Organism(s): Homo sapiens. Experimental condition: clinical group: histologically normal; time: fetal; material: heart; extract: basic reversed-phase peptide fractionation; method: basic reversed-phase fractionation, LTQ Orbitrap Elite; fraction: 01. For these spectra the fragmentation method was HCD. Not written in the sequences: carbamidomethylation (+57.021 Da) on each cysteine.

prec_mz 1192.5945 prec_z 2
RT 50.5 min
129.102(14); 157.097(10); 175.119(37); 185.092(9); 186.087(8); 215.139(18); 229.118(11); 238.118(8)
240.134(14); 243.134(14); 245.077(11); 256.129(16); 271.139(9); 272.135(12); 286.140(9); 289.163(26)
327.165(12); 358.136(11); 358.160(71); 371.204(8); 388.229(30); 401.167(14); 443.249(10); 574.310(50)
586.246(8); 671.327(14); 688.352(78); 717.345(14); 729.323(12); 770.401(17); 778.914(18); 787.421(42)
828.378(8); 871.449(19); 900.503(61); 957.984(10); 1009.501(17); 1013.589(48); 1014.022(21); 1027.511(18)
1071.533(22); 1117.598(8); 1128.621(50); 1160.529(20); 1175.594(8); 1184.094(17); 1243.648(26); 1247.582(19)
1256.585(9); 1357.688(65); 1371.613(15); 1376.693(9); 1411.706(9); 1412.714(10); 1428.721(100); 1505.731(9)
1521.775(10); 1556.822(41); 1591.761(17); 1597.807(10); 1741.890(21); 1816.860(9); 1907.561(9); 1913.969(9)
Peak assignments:
m/z 175.12: y(1)+ +R
m/z 289.16: y(2)+ +N
m/z 388.23: y(3)+ +V
m/z 574.31: y(4)+ +W
m/z 688.35: y(5)+ +N
m/z 787.42: y(6)+ +V
m/z 900.50: y(7)+ +I
m/z 1013.59: y(8)+ +I
m/z 1128.62: y(9)+ +D
m/z 1243.65: y(10)+ +D
m/z 1357.69: y(11)+ +N
m/z 1428.72: y(12)+ +A
m/z 1556.82: y(13)+ +K
m/z 778.91: y(13)++
m/z 1741.89: y(15)+ +GQ
m/z 871.45: y(15)++
m/z 1913.97: y(17)+ +GD
m/z 1014.02: y(18)++ +L
m/z 1071.53: y(19)++ +D
m/z 243.13: b(2)+ +LE
m/z 358.16: b(3)+ +D
m/z 828.38: b(8)+
m/z 1027.51: b(10)+ +KA
m/z 1256.59: b(12)+ +ND
m/z 1371.61: b(13)+ +D
m/z 272.14: y(2)-NH3+
m/z 371.20: y(3)-NH3+
m/z 671.33: y(5)-NH3+
m/z 770.40: y(6)-NH3+
m/z 1411.71: y(12)-NH3+
m/z 1009.50: b(10)-H2O+
m/z 215.14: a(2)+
m/z 1184.09: precursor-NH3++
m/z 186.09: int. GQ
m/z 229.12: int. DL
m/z 245.08: int. ED
m/z 286.14: int. DLG
m/z 358.14: int. GDGQ
m/z 401.17: int. DLGD
m/z 1412.71: y(12)-NH3+ isotope
Best candidate: LEDLGDGQKANDDIIVNWVNR
P(correct): 0.99
Mods: none
Calculated mass: 2383.1768 Da
Error: -1.0 ppm
Intensity explained: 80%
Stretches of unproven order: L1-E2, G5-D6, G7-Q8